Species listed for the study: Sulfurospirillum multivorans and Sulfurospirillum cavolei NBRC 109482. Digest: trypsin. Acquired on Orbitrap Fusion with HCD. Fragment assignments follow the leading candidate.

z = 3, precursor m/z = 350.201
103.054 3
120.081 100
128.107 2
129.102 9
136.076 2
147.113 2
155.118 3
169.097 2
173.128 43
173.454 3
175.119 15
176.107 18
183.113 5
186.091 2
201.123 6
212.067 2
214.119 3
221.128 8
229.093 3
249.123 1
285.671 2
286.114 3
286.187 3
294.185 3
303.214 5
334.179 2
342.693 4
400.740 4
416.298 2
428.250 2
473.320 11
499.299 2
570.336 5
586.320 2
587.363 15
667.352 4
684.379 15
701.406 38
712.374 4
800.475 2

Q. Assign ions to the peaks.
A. [(120.08, "imm. F"), (173.13, "int(TV-CO)"), (175.12, "y1"), (183.11, "int(TV-H2O)"), (201.12, "int(TV)"), (214.12, "int(VN)"), (221.13, "a2"), (229.09, "int(NN)"), (249.12, "b2"), (285.67, "y5-NH3²⁺"), (286.11, "int(NNG)"), (286.19, "y2-NH3"), (294.19, "y5²⁺"), (303.21, "y2"), (342.69, "y6-NH3²⁺"), (400.74, "y7²⁺"), (416.30, "y3"), (473.32, "y4"), (570.34, "y5-NH3"), (587.36, "y5"), (684.38, "y6-NH3"), (701.41, "y6"), (800.48, "y7")]

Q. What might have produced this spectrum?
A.
1) FTVNNGIKR, secure, 99%

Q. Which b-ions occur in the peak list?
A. b2.